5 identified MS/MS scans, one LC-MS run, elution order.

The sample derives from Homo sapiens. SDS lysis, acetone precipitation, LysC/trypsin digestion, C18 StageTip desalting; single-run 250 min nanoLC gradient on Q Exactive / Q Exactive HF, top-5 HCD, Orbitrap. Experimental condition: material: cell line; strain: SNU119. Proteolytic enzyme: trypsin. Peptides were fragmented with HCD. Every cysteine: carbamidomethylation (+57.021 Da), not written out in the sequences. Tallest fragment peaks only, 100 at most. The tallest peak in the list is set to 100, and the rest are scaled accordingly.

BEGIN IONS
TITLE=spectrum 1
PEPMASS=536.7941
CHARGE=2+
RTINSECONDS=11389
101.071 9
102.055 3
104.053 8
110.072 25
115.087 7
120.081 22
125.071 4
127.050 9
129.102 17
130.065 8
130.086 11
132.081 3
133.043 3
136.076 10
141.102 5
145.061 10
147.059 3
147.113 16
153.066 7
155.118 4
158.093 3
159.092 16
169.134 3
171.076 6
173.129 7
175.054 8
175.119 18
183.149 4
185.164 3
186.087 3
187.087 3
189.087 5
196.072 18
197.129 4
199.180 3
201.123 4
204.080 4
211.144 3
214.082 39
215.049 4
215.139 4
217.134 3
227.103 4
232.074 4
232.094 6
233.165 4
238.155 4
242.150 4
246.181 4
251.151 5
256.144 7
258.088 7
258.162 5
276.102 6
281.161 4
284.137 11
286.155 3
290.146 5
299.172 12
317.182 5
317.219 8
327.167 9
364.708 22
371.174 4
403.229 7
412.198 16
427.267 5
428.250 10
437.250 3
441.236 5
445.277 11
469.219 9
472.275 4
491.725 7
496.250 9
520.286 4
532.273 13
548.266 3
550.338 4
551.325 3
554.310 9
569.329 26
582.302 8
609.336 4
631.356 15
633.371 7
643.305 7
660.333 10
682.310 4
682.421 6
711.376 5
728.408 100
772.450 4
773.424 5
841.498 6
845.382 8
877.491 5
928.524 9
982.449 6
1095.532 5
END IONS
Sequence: (carb)-TSLPWQGLK
Est. probability: 0.99
Modified residues: carbamylation on the N-terminus | Species: Homo sapiens | Measured neutral mass: 1071.574 Da
Peaks accounted for: 101.071 is immonium Q | 129.102 is y1-H2O | 130.086 is y1-NH3 | 145.061 is b1 | 147.113 is y1 | 159.092 is immonium W | 214.082 is b2-H2O | 232.094 is b2 | 299.172 is internal QGL | 317.182 is a3 | 317.219 is y3 | 327.167 is b3-H2O | 364.708 is y6(2+) | 412.198 is internal PWQ | 427.267 is y4-H2O | 428.250 is y4-NH3 | 445.277 is y4 | 469.219 is internal PWQG | 582.302 is internal PWQGL | 631.356 is y5 | 711.376 is y6-NH3 | 728.408 is y6 | 841.498 is y7 | 928.524 is y8

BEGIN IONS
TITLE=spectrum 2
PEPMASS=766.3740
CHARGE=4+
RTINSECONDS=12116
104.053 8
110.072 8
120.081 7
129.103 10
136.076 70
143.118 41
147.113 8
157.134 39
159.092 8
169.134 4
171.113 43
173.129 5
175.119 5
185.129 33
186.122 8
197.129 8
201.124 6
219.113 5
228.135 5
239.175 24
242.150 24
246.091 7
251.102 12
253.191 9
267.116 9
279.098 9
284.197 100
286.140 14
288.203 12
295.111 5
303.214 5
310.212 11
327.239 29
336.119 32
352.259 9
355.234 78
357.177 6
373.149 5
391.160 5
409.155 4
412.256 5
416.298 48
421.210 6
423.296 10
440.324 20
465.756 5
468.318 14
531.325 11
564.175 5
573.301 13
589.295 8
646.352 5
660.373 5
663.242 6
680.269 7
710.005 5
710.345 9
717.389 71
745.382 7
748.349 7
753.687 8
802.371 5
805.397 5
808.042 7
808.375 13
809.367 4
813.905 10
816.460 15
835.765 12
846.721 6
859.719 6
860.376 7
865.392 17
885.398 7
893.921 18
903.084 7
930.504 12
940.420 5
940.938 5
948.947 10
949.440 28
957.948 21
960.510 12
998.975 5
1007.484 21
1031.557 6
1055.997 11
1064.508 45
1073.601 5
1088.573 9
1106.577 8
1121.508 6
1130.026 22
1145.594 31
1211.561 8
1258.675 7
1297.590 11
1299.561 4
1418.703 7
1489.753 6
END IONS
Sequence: GLLALGDYMNVQCHACIGGTNVGEDIRK at M+1
Est. probability: 0.90
Modified residues: only the fixed ones | Species: Homo sapiens | Measured neutral mass: 3061.467 Da (M+1 peak)
Peaks accounted for: 104.053 is immonium M | 110.072 is immonium H | 129.103 is y1-H2O | 136.076 is immonium Y | 143.118 is a2 | 147.113 is y1 | 157.134 is internal LA-CO | 171.113 is b2 | 185.129 is internal LA | 228.135 is internal VQ | 242.150 is internal ALG | 246.091 is internal MN | 251.102 is internal DY-CO | 267.116 is internal YM-CO | 279.098 is internal DY | 284.197 is b3 | 286.140 is internal LGD | 295.111 is internal YM | 303.214 is y2 | 327.239 is a4 | 336.119 is internal GDY | 355.234 is b4 | 357.177 is internal ALGD | 409.155 is internal YMN | 416.298 is y3 | 440.324 is a5 | 465.756 is y8(2+) | 468.318 is b5 | 531.325 is y4 | 573.301 is y11(2+) | 660.373 is y5 | 710.005 is y19(3+) | 710.345 is y19(3+) iso1 | 717.389 is y6 | 745.382 is y14(2+) | 753.687 is y20(3+) | 805.397 is y15-NH3(2+) | 808.042 is y21(3+) | 808.375 is y21(3+) iso1 | 813.905 is y15(2+) | 816.460 is y7 | 865.392 is y23(3+) | 885.398 is y16-NH3(2+) | 893.921 is y16(2+) | 903.084 is y24(3+) | 930.504 is y8 | 948.947 is y17-H2O(2+) | 949.440 is y17-NH3(2+) | 957.948 is y17(2+) | 998.975 is y18-NH3(2+) | 1007.484 is y18(2+) | 1031.557 is y9 | 1055.997 is y19-NH3(2+) | 1064.508 is y19(2+) | 1088.573 is y10 | 1121.508 is y20-NH3(2+) | 1130.026 is y20(2+) | 1145.594 is y11 | 1211.561 is y21(2+) | 1258.675 is y12 | 1297.590 is y23(2+) | 1418.703 is y13 | 1489.753 is y14

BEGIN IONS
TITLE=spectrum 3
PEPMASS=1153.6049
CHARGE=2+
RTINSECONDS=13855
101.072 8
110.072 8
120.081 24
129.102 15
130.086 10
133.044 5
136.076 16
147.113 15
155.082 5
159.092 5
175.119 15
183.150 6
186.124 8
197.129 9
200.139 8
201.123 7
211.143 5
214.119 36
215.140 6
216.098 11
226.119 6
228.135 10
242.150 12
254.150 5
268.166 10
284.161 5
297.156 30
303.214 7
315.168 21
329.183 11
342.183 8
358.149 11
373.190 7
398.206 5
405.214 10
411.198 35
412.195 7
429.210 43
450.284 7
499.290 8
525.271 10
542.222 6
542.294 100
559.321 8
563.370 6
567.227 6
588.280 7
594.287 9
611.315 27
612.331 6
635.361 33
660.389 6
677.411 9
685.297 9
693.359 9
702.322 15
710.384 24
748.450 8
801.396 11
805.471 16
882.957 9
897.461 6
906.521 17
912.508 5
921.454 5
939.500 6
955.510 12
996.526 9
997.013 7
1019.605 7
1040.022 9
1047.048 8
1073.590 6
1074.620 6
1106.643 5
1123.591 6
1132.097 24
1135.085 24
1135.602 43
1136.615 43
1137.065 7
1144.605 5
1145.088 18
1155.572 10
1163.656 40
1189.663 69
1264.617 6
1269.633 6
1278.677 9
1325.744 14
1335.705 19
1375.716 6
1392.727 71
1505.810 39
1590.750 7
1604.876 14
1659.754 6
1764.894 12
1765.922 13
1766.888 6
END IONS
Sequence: (carb)-GITNLCVIGGDGSLTGANLFRK
Est. probability: 0.99
Modified residues: carbamylation on the N-terminus | Species: Homo sapiens | Measured neutral mass: 2305.195 Da
Peaks accounted for: 120.081 is immonium F | 129.102 is y1-H2O | 130.086 is y1-NH3 | 133.044 is immonium C(cam) | 147.113 is y1 | 186.124 is a2 | 197.129 is internal IT-H2O | 200.139 is internal NL-CO | 201.123 is internal SL | 214.119 is b2 | 215.140 is internal IT | 216.098 is internal TN | 228.135 is internal NL | 297.156 is b3-H2O | 303.214 is y2 | 315.168 is b3 | 329.183 is internal ITN | 373.190 is internal LCV | 411.198 is b4-H2O | 429.210 is b4 | 450.284 is y3 | 525.271 is b5-NH3 | 542.294 is b5 | 563.370 is y4 | 660.389 is y5-NH3 | 677.411 is y5 | 685.297 is b6-NH3 | 702.322 is b6 | 748.450 is y6 | 801.396 is b7 | 805.471 is y7 | 882.957 is y17(2+) | 897.461 is b8-NH3 | 906.521 is y8 | 939.500 is y18(2+) | 996.526 is y19(2+) | 1019.605 is y9 | 1047.048 is y20(2+) | 1106.643 is y10 | 1144.605 is precursor-H2O(2+) | 1145.088 is precursor-NH3(2+) | 1163.656 is y11 | 1278.677 is y12 | 1335.705 is y13 | 1375.716 is y14-NH3 | 1392.727 is y14 | 1505.810 is y15 | 1604.876 is y16 | 1764.894 is y17

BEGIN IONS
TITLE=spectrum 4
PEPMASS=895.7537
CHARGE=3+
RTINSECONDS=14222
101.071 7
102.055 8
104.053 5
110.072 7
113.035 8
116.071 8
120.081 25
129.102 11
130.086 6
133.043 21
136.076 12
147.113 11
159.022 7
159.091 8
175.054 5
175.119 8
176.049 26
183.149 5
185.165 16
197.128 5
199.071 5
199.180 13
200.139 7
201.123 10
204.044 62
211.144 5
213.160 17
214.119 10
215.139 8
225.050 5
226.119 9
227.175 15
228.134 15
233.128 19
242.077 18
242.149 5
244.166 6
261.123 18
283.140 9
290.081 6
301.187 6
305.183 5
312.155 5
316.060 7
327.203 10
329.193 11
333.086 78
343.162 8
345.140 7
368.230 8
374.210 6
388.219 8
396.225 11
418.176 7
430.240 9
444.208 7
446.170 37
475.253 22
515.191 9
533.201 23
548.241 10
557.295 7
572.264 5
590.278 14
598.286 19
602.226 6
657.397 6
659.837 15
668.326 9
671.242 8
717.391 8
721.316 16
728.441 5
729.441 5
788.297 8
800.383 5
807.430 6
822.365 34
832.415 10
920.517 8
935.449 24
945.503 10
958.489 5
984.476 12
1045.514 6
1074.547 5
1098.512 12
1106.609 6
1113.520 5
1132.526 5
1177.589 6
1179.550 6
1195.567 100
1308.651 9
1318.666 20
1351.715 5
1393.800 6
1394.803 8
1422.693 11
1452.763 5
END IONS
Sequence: (carb)-CELSSSVQTDINLPYLTMDSSGPK
Est. probability: 0.99
Modified residues: carbamylation on the N-terminus | Species: Homo sapiens | Measured neutral mass: 2684.239 Da
Peaks accounted for: 101.071 is immonium Q | 102.055 is immonium E | 104.053 is immonium M | 129.102 is y1-H2O | 130.086 is y1-NH3 | 133.043 is immonium C(cam) | 136.076 is immonium Y | 147.113 is y1 | 176.049 is a1 | 183.149 is internal LP-CO | 197.128 is internal LT-H2O | 200.139 is internal VQ-CO | 201.123 is internal LS | 204.044 is b1 | 211.144 is internal LP | 215.139 is internal LT | 228.134 is internal VQ | 233.128 is internal PY-CO | 244.166 is y2 | 261.123 is internal PY | 301.187 is y3 | 333.086 is b2 | 343.162 is internal DIN | 345.140 is internal QTD | 374.210 is internal LPY | 388.219 is y4 | 418.176 is a3 | 444.208 is internal VQTD | 446.170 is b3 | 475.253 is y5 | 515.191 is b4-H2O | 533.201 is b4 | 572.264 is y6-H2O | 590.278 is y6 | 598.286 is y11(2+) | 602.226 is b5-H2O | 721.316 is y7 | 822.365 is y8 | 935.449 is y9 | 1098.512 is y10 | 1195.567 is y11 | 1308.651 is y12 | 1422.693 is y13

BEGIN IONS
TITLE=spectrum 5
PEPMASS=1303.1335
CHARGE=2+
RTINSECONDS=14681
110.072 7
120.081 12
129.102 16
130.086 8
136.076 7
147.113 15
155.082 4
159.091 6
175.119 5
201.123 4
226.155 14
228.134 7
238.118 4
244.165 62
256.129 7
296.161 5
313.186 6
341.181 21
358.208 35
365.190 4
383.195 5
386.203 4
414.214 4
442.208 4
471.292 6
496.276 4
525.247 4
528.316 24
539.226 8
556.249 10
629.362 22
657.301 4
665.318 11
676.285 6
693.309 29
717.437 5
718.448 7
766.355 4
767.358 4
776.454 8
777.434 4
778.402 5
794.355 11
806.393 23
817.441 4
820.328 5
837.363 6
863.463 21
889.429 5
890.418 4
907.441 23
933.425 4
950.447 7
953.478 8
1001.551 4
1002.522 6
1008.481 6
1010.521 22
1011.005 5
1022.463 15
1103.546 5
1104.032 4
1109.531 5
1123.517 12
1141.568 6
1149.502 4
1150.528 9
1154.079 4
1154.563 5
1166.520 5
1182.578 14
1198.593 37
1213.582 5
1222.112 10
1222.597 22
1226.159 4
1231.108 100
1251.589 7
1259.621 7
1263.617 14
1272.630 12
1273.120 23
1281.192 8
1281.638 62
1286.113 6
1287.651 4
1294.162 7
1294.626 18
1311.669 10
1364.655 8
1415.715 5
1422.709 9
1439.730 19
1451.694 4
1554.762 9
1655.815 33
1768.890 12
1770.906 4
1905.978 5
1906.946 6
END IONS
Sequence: (carb)-TPGTWNHITDQIGMFSFTGLNPK
Est. probability: 0.99
Modified residues: carbamylation on the N-terminus | Species: Homo sapiens | Measured neutral mass: 2604.252 Da
Peaks accounted for: 110.072 is immonium H | 120.081 is immonium F | 129.102 is y1-H2O | 130.086 is y1-NH3 | 147.113 is y1 | 155.082 is internal PG | 159.091 is immonium W | 226.155 is y2-H2O | 228.134 is internal LN | 238.118 is internal PGT-H2O | 244.165 is y2 | 256.129 is internal PGT | 341.181 is y3-NH3 | 358.208 is y3 | 365.190 is internal NHI | 386.203 is internal TGLN | 442.208 is internal PGTW | 471.292 is y4 | 528.316 is y5 | 556.249 is internal PGTWN | 629.362 is y6 | 693.309 is internal PGTWNH | 820.328 is b7-NH3 | 837.363 is b7 | 863.463 is y8 | 933.425 is b8-NH3 | 950.447 is b8 | 953.478 is y17(2+) | 1010.521 is y9 | 1103.546 is y19(2+) | 1141.568 is y10 | 1149.502 is b10-NH3 | 1166.520 is b10 | 1182.578 is y21(2+) | 1198.593 is y11 | 1222.597 is y22-NH3(2+) | 1231.108 is y22(2+) | 1294.626 is precursor-NH3(2+) | 1311.669 is y12 | 1422.709 is y13-NH3 | 1439.730 is y13 | 1554.762 is y14 | 1655.815 is y15 | 1768.890 is y16